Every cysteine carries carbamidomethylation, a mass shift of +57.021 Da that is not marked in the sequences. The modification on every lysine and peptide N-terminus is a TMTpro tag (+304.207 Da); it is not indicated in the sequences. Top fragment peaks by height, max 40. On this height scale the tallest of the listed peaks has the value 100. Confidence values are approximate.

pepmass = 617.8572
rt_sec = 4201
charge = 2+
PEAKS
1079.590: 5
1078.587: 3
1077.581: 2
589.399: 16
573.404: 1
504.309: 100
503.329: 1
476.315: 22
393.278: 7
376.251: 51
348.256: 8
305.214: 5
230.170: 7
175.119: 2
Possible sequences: {"LNLQTGER": "about even"}
Peak labels: 175.119 = y1+, 305.214 = cleaved tag

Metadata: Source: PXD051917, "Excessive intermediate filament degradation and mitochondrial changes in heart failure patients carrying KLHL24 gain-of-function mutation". The sample analysed here came from Homo sapiens. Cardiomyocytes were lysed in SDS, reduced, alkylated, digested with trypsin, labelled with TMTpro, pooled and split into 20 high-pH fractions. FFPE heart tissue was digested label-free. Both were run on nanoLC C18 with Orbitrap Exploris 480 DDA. The proteins underwent trypsin digestion. Acquired on Orbitrap Exploris 480 with HCD.